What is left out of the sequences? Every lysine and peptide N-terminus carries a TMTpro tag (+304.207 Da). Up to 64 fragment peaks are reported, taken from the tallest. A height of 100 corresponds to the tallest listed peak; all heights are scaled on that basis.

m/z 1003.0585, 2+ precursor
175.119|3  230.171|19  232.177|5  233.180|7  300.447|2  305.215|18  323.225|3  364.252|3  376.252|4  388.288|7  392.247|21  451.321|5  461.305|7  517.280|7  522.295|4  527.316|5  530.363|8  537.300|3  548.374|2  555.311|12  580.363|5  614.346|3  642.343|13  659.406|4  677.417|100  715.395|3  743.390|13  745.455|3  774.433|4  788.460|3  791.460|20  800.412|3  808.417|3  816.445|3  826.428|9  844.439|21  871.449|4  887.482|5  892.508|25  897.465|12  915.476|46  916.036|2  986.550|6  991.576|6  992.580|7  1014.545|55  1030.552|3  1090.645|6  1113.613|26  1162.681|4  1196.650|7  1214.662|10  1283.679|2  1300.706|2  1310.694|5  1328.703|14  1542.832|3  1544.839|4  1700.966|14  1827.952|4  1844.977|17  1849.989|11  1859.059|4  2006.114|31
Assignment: SYSTTAVVTNPKE - 99%
Mods: only the fixed ones | Elemental formula: C76[13C]14H147N17[15N]4O29 | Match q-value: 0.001 | Protein match: Transthyretin (TTR, P02766) | Taxon: Homo sapiens | Precursor neutral mass: 2004.102 Da | Residues whose order the peaks leave open: K12-E13
Fragment assignments: 580.363 [y2] | 677.417 [y3] | 791.460 [y4] | 892.508 [y5] | 991.576 [y6] | 1090.645 [y7] | 392.247 [b1] | 555.311 [b2] | 642.343 [b3] | 743.390 [b4] | 844.439 [b5] | 915.476 [b6] | 1014.545 [b7] | 1113.613 [b8] | 1214.662 [b9] | 1328.703 [b10] | 659.406 [y3-H2O] | 774.433 [y4-NH3] | 537.300 [b2-H2O] | 826.428 [b5-H2O] | 897.465 [b6-H2O] | 1196.650 [b9-H2O] | 1310.694 [b10-H2O] | 364.252 [a1] | 527.316 [a2] | 614.346 [a3] | 715.395 [a4] | 816.445 [a5] | 887.482 [a6] | 986.550 [a7] | 1300.706 [a10] | 530.363 [PK internal] | 745.455 [TNPK internal] | 305.215 [whole tag] | 992.580 [y6 M+1]

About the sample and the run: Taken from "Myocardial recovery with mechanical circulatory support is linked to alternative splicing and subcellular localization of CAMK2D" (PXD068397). Species sampled: Homo sapiens. Peptides were produced with trypsin as the protease. Instrument used: Q Exactive HF-X. The software merged each recognised isotope cluster into one peak at charge 1.